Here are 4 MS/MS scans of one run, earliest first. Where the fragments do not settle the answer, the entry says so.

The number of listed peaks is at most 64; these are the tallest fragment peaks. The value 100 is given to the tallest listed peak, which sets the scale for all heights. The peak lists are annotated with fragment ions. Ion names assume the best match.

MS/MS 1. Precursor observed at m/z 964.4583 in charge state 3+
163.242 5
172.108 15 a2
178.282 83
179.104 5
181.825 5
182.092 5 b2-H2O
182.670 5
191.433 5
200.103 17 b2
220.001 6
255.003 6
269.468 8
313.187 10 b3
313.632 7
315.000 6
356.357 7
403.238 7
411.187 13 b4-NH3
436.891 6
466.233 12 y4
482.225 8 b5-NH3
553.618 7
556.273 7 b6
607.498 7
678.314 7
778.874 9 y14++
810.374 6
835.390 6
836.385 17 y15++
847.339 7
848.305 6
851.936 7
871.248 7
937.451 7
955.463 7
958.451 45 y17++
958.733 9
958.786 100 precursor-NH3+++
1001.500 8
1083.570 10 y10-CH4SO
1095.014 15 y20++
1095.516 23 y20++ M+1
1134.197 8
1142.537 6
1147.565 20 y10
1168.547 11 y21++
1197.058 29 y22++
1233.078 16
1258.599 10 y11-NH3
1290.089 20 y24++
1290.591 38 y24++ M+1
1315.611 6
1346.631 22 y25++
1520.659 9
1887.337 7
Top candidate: QAIDAGFSSVMIDGSHQPIDENIAM(+15.99)TK [0.90]
Calculated monoisotopic mass: 2890.3477 Da; Bonds covered: 10 of 26

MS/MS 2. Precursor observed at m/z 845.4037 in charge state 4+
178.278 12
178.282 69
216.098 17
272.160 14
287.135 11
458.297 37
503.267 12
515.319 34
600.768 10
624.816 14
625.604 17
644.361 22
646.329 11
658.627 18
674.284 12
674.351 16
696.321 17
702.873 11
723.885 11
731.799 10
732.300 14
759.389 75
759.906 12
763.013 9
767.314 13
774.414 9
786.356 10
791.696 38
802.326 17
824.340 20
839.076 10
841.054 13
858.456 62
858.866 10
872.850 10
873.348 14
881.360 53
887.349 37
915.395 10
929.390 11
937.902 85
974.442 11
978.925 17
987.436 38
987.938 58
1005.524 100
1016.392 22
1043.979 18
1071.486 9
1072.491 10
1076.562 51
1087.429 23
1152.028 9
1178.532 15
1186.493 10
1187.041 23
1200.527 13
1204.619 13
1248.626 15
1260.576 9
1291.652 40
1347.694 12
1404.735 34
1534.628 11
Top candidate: no confident match

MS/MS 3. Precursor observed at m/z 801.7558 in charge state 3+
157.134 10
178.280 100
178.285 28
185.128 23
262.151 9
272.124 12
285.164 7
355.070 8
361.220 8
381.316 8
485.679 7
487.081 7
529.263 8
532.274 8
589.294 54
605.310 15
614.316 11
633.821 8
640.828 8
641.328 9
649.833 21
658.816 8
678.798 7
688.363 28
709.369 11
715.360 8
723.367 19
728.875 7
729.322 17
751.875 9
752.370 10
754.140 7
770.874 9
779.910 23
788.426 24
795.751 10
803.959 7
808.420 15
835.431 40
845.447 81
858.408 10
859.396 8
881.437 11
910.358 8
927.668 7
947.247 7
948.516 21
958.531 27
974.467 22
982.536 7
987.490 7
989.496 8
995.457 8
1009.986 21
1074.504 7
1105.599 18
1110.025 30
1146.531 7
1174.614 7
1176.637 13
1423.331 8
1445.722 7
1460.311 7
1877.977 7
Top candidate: no reliable match

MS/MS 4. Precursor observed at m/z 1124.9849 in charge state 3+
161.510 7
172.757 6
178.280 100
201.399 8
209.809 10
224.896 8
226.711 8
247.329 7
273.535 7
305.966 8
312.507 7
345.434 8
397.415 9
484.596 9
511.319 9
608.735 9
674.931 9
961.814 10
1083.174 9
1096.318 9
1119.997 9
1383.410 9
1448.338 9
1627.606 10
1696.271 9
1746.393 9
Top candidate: unassigned

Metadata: The sample under study is from Bacillus subtilis subsp. subtilis str. 168. In-cell crosslinking mass spectrometry with the cleavable crosslinker DSSO was used to map protein-protein interactions in Bacillus subtilis. For this dataset the soluble proteome of crosslinked cells was separated by protein size exclusion chromatography into pools, each digested, with crosslinked peptides enriched and fractionated by cation exchange and peptide size exclusion chromatography before LC-MS; results were used to validate AlphaFold-Multimer models. The sample: strain: 168; material: cells, soluble proteome; treatment: in-cell crosslinking with DSSO; extract: crosslinked peptides enriched by cation exchange and size exclusion chromatography. Peptides were generated by digestion with trypsin. The instrument used was Orbitrap Fusion Lumos.